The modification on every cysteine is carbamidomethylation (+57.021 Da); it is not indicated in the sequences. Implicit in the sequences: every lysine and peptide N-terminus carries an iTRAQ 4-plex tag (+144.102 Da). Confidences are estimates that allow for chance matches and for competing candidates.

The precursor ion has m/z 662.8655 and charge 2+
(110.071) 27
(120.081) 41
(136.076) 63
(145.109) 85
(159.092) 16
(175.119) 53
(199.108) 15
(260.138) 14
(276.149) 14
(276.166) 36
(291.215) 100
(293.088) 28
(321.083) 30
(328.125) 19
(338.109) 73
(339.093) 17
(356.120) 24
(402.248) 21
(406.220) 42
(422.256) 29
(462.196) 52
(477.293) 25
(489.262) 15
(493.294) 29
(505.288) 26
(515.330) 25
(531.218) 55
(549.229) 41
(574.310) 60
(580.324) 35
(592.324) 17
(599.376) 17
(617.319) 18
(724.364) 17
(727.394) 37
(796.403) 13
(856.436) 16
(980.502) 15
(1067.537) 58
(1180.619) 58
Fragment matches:
ion	m/z
y1	175.119
y2	276.166
y8	980.502
y9	1067.537
b3	402.248
b4	515.330
imm(Y)	136.076
intact tag	145.109
Interpretation: ISGLIYEETR
Probability correct: 99%
Backbone bonds with an ion: 6 of 9 | Order not fixed by the main ion series: I5-E8

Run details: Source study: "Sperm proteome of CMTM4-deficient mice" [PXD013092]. The sample comes from Mus musculus. The peptides come from proteins digested with trypsin. Analysis was carried out on Q Exactive.